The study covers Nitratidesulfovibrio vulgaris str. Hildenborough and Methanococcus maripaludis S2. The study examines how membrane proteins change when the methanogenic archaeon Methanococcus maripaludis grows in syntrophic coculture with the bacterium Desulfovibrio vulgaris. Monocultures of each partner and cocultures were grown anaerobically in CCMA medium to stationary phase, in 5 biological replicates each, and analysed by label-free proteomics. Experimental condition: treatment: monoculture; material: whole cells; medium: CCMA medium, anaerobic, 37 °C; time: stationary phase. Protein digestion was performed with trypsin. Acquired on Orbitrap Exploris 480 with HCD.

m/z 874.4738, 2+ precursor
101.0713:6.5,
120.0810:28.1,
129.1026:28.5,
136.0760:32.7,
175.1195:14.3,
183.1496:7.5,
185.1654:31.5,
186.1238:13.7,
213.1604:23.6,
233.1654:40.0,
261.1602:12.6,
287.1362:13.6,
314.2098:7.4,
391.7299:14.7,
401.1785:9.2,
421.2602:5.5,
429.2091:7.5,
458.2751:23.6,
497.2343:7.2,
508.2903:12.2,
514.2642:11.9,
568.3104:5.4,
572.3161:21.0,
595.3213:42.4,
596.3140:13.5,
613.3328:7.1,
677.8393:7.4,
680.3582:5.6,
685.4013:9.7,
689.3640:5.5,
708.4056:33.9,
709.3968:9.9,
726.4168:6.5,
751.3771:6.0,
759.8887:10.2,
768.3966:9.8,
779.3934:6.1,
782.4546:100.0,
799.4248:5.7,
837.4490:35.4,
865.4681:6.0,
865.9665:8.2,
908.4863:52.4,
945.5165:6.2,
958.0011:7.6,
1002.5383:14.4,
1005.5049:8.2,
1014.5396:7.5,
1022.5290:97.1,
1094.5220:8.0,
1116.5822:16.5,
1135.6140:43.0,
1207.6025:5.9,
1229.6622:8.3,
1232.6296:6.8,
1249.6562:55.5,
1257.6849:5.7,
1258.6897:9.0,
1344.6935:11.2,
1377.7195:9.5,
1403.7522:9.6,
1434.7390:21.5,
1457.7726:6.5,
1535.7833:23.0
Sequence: LVTGQNLNAEISSFVR (prob. 99%)
Error: +3.8 ppm; Bond coverage: 13 of 15; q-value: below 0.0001; Taxon: Methanococcus maripaludis; Precursor neutral mass: 1746.933 Da
Peak annotations:
101.0713:6.5 = imm. Q,
120.0810:28.1 = imm. F,
129.1026:28.5 = unknown,
136.0760:32.7 = unknown,
175.1195:14.3 = y1,
183.1496:7.5 = unknown,
185.1654:31.5 = a2,
186.1238:13.7 = unknown,
213.1604:23.6 = b2,
233.1654:40.0 = unknown,
261.1602:12.6 = unknown,
287.1362:13.6 = TGQ internal,
314.2098:7.4 = b3,
391.7299:14.7 = unknown,
401.1785:9.2 = TGQN internal,
421.2602:5.5 = y3,
429.2091:7.5 = unknown,
458.2751:23.6 = unknown,
497.2343:7.2 = unknown,
508.2903:12.2 = y4,
514.2642:11.9 = unknown,
568.3104:5.4 = y10^2,
572.3161:21.0 = unknown,
595.3213:42.4 = y5,
596.3140:13.5 = unknown,
613.3328:7.1 = b6,
677.8393:7.4 = unknown,
680.3582:5.6 = y12-H2O^2,
685.4013:9.7 = unknown,
689.3640:5.5 = y12^2,
708.4056:33.9 = y6,
709.3968:9.9 = b7-NH3,
726.4168:6.5 = b7,
751.3771:6.0 = unknown,
759.8887:10.2 = y14-NH3^2,
768.3966:9.8 = y14^2,
779.3934:6.1 = unknown,
782.4546:100.0 = unknown,
799.4248:5.7 = unknown,
837.4490:35.4 = y7,
865.4681:6.0 = precursor-H2O^2,
865.9665:8.2 = precursor-NH3^2,
908.4863:52.4 = y8,
945.5165:6.2 = unknown,
958.0011:7.6 = unknown,
1002.5383:14.4 = unknown,
1005.5049:8.2 = y9-NH3,
1014.5396:7.5 = unknown,
1022.5290:97.1 = y9,
1094.5220:8.0 = unknown,
1116.5822:16.5 = unknown,
1135.6140:43.0 = y10,
1207.6025:5.9 = unknown,
1229.6622:8.3 = unknown,
1232.6296:6.8 = y11-NH3,
1249.6562:55.5 = y11,
1257.6849:5.7 = unknown,
1258.6897:9.0 = unknown,
1344.6935:11.2 = unknown,
1377.7195:9.5 = y12,
1403.7522:9.6 = unknown,
1434.7390:21.5 = y13,
1457.7726:6.5 = unknown,
1535.7833:23.0 = y14
Apparently also in the isolation window: IFNGAGKPLDGGPEIIAEEKLDINGYPLNPVSR (4+, m/z 874.21): b2 261.1602, y4 458.2751, y5 572.3161, y6 685.4013, y7 782.4546, y8 945.5165, y9 1002.5383, y10 1116.5822, y11 1229.6622, y12 1344.6935, y13 1457.7726